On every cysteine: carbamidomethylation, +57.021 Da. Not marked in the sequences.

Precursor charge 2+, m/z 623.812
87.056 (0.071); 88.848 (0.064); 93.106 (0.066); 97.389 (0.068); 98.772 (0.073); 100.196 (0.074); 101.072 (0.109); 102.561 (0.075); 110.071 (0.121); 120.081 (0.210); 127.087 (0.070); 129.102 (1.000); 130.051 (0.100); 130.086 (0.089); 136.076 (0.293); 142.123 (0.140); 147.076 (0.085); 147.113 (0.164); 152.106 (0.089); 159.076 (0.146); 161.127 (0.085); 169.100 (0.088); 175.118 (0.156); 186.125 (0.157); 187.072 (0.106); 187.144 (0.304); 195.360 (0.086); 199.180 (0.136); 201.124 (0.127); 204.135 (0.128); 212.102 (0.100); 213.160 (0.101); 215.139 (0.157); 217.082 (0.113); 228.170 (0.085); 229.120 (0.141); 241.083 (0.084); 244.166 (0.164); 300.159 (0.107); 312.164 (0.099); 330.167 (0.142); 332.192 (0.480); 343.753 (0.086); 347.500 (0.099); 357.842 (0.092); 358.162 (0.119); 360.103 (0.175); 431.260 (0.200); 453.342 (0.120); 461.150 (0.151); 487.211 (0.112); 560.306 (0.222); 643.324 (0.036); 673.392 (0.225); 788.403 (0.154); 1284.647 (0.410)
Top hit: LTDEDIEVKGQ
Reliability: 0.99
Mods: none
Calculated mass: 1245.6089 Da
Share of listed intensity explained: 32%
Cleavages seen: 8 of 10
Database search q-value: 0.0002
Species: Candida albicans
Ions assigned: 101.072 [immonium Q], 130.051 [y1-NH3], 147.076 [y1], 187.072 [y2-NH3], 187.144 [a2], 215.139 [b2], 330.167 [b3], 332.192 [y3], 358.162 [internal-EDI], 360.103 [internal-DED], 431.260 [y4], 461.150 [internal-TDED], 560.306 [y5], 673.392 [y6], 788.403 [y7]

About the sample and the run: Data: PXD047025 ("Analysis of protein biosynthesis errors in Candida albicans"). This one is from Candida albicans. Sample details: strain: T0; genotype: wild type; material: cells; medium: YPD; time: exponential phase (OD 1.0-1.5). The enzyme used for digestion was trypsin. The peptides were measured on Q Exactive.